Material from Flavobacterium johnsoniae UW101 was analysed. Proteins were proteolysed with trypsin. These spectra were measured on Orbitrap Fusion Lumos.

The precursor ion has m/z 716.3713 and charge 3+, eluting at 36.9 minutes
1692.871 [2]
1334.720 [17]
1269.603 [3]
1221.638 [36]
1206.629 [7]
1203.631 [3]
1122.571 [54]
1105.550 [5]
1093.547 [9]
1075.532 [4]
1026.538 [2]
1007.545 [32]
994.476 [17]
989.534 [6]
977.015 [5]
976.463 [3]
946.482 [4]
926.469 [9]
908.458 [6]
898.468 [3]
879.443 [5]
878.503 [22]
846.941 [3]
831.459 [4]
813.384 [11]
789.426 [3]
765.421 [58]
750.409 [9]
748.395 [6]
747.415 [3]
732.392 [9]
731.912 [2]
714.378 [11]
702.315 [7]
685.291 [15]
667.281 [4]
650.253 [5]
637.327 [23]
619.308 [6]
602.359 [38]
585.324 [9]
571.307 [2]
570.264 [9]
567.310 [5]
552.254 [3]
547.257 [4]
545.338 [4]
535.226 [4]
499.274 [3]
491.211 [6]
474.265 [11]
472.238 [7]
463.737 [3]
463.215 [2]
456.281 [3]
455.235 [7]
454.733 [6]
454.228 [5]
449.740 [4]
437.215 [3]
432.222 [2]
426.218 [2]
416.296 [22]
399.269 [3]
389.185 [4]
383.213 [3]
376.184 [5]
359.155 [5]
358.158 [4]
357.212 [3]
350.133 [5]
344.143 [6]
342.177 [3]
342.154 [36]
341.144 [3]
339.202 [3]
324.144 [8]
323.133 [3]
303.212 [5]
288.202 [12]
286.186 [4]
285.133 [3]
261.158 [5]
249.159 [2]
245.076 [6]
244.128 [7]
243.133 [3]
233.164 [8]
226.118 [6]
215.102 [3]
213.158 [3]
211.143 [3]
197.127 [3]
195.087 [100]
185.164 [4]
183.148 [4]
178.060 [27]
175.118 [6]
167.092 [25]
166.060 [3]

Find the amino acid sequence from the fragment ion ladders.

Since the precursor at m/z 716.3713 has charge 3+, its neutral mass is 2146.092 Da.

y series read C-terminus first; origin at water plus a proton (19.018):
y2 303.212: +284.194 = a gap that could be K + R
y3 416.296: +113.084 = L/I
y4 545.338: +129.042 = E
y5 602.359: +57.021 = G
y6 765.421: +163.062 = Y
y7 878.503: +113.082 = L/I
y8 1007.545: +129.042 = E
y9 1122.571: +115.026 = D
y10 1221.638: +99.067 = V
y11 1334.720: +113.082 = L/I
y 1692.871: +358.151 = residues left unassigned
Remaining mass between the last y ion and MH+: 454.23 = residues left unassigned

In the b series, reading runs from the N-terminus and begins at a proton (1.007):
b2 195.087: +194.080 = a gap that could be G + H
b3 342.154: +147.067 = F
b4 455.235: +113.081 = L/I
b5 570.264: +115.029 = D
b6 685.291: +115.027 = D
b7 813.384: +128.093 = K
b8 926.469: +113.085 = L/I
b 1269.603: +343.134 = residues left unassigned

Reading, N- to C-terminus: (194.080 Da)FLDDKLVDELYGEL(284.194 Da) (unresolved stretches are given as masses). I and L are not distinguished.

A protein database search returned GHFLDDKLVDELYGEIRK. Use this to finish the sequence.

194.080 = GH (calculated 194.080)
284.194 = RK (calculated 284.196)
Whole peptide: calculated 2146.106 Da, measured 2146.092.

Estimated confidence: 0.99
Fragment ions:
167.092 a2
185.164 LV-CO internal
195.087 b2
213.158 LV internal
215.102 VD internal
233.164 FL-CO internal
243.133 EL internal
244.128 DK internal
245.076 DE internal
261.158 FL internal
285.133 HF internal
286.186 y2-NH3
303.212 y2
324.144 b3-H2O
342.154 b3
344.143 LDD internal
350.133 YGE internal
357.212 DKL internal
358.158 DEL internal
359.155 DDK internal
376.184 FLD internal
383.213 y6++
399.269 y3-NH3
416.296 y3
454.733 b8-H2O++
455.235 b4
456.281 DKLV internal
463.215 ELYG internal
463.737 b8++
472.238 LDDK internal
491.211 FLDD internal
545.338 y4
552.254 b5-H2O
570.264 b5
602.359 y5
667.281 b6-H2O
685.291 b6
731.912 y12++
747.415 y6-H2O
748.395 y6-NH3
765.421 y6
789.426 y13++
813.384 b7
846.941 y14++
878.503 y7
898.468 a8
908.458 b8-H2O
926.469 b8
977.015 y16++
989.534 y8-H2O
1007.545 y8
1105.550 y9-NH3
1122.571 y9
1203.631 y10-H2O
1221.638 y10
1269.603 b11
1334.720 y11
1692.871 y14